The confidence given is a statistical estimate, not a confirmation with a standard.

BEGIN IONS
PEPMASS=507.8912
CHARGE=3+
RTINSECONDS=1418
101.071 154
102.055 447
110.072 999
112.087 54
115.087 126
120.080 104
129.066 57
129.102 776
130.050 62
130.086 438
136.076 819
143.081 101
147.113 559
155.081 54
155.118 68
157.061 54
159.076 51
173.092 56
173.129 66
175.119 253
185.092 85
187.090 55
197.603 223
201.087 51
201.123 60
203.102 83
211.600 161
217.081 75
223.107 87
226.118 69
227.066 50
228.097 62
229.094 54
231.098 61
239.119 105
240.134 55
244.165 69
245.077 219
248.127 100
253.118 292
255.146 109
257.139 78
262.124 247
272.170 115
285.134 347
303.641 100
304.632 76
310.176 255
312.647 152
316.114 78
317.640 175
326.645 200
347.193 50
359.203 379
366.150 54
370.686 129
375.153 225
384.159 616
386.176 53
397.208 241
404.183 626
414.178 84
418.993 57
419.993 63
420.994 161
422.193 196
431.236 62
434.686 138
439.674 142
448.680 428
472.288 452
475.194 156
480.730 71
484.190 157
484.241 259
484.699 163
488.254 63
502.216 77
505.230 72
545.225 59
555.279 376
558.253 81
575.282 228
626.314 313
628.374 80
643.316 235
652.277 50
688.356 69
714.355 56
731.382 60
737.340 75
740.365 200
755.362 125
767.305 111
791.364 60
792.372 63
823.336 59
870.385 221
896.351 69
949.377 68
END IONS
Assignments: 110.072 -> H immonium | 136.076 -> Y immonium | 129.102 -> y1-H2O | 404.183 -> b3-H2O | 384.159 -> b6^2 | 147.113 -> y1 | 102.055 -> E immonium | 130.086 -> y1-NH3 | 448.680 -> b7^2 | 555.279 -> y5 | 285.134 -> b2 | 626.314 -> y6 | 253.118 -> b4-H2O^2 | 484.241 -> y4 | 310.176 -> y2 | 262.124 -> b4^2 | 397.208 -> y3 | 375.153 -> b6-H2O^2 | 870.385 -> y8 | 245.077 -> internal ED | 326.645 -> b5^2 | 422.193 -> b3 | 317.640 -> b5-H2O^2 | 211.600 -> b3^2 | 475.194 -> b8-H2O^2 | 439.674 -> b7-H2O^2 | 115.087 -> internal AA-CO | 755.362 -> y7 | 767.305 -> b6 | 120.080 -> F immonium | 143.081 -> internal AA | 203.102 -> internal TE-CO | 316.114 -> internal DEA | 257.139 -> a2 | 502.216 -> p-NH3^3 | 217.081 -> internal ED-CO | 737.340 -> y7-H2O | 505.230 -> b4-H2O | 896.351 -> b7 | 949.377 -> b8-H2O | 231.098 -> internal TE | 173.092 -> internal EA-CO | 159.076 -> internal AS | 201.087 -> internal EA | 652.277 -> b5 | 227.066 -> internal ED-H2O
Candidate: HFHTEDEAASSYK [very high]
Bonds covered: 11 of 12 | Residues the ladder does not order: H1-F2

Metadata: The sample is from Drosophila melanogaster. The protease here was trypsin. How were the spectra acquired? On Q Exactive, using HCD.